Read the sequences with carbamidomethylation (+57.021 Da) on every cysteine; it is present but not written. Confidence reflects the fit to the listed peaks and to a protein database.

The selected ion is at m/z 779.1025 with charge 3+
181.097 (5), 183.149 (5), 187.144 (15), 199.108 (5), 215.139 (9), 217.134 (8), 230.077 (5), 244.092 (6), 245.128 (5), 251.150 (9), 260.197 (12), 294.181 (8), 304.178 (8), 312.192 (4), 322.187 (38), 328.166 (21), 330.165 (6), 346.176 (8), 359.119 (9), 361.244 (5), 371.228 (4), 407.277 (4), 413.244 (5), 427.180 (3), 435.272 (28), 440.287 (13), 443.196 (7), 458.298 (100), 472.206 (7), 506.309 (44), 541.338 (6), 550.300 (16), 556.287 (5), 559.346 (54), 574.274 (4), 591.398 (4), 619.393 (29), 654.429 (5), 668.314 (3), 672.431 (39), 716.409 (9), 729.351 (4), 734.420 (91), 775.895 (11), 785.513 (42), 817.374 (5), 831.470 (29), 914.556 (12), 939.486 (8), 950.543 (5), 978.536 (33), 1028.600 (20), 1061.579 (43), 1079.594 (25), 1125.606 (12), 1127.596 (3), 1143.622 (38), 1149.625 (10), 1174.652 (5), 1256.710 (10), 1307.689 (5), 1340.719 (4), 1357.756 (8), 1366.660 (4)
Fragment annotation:
260.197: y2+
361.244: y3+
458.298: y4+
559.346: y5+
672.431: y6+
785.513: y7+
914.556: y8+
1028.600: y9+
1143.622: y10+
1256.710: y11+
1357.756: y12+
322.187: b3+
435.272: b4+
506.309: b5+
619.393: b6+
734.420: b7+
831.470: b8+
978.536: b9+
1079.594: b10+
1307.689: b12+
775.895: b14++
440.287: y4-H2O+
541.338: y5-H2O+
1125.606: y10-H2O+
1340.719: y12-NH3+
304.178: b3-H2O+
716.409: b7-H2O+
1061.579: b10-H2O+
1174.652: b11-H2O+
407.277: a4+
591.398: a6+
950.543: a9+
181.097: internal TP-H2O
187.144: internal TI-CO
199.108: internal TP
215.139: internal TI
217.134: internal PF-CO
230.077: internal DN
244.092: internal NE
245.128: internal PF
251.150: internal IH
294.181: internal LTP-H2O
312.192: internal LTP
328.166: internal PFT-H2O
330.165: internal TID
346.176: internal PFT
359.119: internal DNE
472.206: internal IDNE
Plausible peptides: {"AIHLAIDPFTIDNELLTPTLK": 0.99}
Modifications: none
Formula: C108H175N25O32
Calculated mass: 2334.2835 Da
Matched intensity: 91%
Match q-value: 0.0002
Observed mass: 2334.286 Da
Residues the ladder does not order: A1-H3, L20-K21

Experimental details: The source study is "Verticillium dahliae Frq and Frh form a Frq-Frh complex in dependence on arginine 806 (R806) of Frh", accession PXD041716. The sample was sourced from Verticillium dahliae JR2. Experimental condition: strain: JR2; material: mycelium; medium: simulated xylem medium; time: 2 days; extract: GFP pull-down eluate. Digestion enzyme: trypsin. For these measurements the instrument was Q Exactive HF. Multiply charged fragments may be listed at their singly charged m/z, since the data were charge-deconvoluted.